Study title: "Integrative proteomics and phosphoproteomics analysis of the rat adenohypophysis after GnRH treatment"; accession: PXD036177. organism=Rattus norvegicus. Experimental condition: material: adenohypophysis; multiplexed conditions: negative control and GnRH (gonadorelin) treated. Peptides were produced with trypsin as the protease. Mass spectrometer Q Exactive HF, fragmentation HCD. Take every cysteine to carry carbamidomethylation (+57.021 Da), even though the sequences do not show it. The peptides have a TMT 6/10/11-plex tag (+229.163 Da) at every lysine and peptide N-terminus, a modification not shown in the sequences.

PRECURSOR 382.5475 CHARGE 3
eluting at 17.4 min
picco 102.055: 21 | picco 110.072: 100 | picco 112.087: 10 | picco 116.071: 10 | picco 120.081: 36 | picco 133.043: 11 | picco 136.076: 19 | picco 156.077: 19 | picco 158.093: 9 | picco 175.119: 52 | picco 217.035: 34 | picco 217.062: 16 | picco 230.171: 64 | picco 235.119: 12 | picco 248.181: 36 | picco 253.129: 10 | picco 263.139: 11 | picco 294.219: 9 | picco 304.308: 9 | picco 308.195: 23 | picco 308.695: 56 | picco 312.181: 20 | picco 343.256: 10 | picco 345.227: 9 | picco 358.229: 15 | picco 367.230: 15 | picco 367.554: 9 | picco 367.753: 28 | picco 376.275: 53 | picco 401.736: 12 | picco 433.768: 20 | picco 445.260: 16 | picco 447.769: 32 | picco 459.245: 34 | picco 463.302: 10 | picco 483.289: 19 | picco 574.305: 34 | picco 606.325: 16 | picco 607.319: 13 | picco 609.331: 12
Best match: QSEIFHR (98%)
PTMs: only the fixed ones | Formula: C48[13C]4H81N14[15N]O14 | Calculated mass: 1144.6192 Da | Mass error: +1.3 ppm | Matched intensity: 44% | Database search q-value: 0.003 | Protein: Phosphoinositide phospholipase C (Plch1, A0A096MJ91) | Residues: 77-83 | Taxon: Rattus norvegicus | Order not fixed by the main ion series: none
Annotation: 102.055 imm. E | 110.072 imm. H | 112.087 imm. R-NH3 | 120.081 imm. F | 158.093 y1-NH3 | 175.119 y1 | 230.171 whole tag | 312.181 y2 | 358.229 b1 | 445.260 b2 | 459.245 y3 | 574.305 b3